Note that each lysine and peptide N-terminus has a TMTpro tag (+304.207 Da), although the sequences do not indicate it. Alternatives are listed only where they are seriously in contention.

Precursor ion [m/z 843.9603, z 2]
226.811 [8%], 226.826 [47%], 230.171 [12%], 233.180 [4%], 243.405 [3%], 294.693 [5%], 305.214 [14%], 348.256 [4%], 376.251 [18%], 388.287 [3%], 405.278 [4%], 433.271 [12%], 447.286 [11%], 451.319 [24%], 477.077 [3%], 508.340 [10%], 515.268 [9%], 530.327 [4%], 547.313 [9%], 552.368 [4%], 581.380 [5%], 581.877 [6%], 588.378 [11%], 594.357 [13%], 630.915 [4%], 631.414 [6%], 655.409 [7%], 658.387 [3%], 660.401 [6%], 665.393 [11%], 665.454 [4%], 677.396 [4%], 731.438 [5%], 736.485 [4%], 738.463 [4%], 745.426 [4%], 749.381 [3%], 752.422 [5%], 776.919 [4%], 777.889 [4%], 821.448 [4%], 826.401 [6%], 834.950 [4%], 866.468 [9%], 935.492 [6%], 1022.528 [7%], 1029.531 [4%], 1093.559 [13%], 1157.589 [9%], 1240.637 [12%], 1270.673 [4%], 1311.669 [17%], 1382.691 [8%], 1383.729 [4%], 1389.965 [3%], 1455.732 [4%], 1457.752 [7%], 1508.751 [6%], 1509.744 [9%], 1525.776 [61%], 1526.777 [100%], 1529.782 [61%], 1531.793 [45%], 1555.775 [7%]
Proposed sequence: AAFASNYQILER
Confidence in the match: 99%
Theoretical neutral mass: 1685.9062 Da; Error: -0.1 ppm; Explained intensity: 23%; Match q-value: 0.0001; Protein match: Histidine kinase domain-containing protein (Bd3491, Q6MHP9); Residues: 255-266; Observed mass: 1685.906 Da
Explained peaks: 376.251: b1; 1311.669: y11; 305.214: cleaved tag; 1093.559: y9; 594.357: b3; 1240.637: y10; 665.393: b4; 447.286: b2; 866.468: b6; 1157.589: b8; 1022.528: y8; 935.492: y7; 752.422: b5; 1029.531: b7; 530.327: y4; 821.448: y6; 348.256: a1; 834.950: precursor-18(2+); 1270.673: b9; 658.387: y5

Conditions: Taxon: Bdellovibrio bacteriovorus HD100. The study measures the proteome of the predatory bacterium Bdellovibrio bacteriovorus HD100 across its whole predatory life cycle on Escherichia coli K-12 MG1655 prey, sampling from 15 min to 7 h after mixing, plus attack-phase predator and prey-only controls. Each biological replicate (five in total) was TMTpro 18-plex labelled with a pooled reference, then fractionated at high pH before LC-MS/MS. Sample details: strain: HD100 and K-12 MG1655; material: cell pellet; genotype: wild type; medium: Ca/HEPES buffer. Protease: trypsin. Run on Orbitrap Fusion Lumos.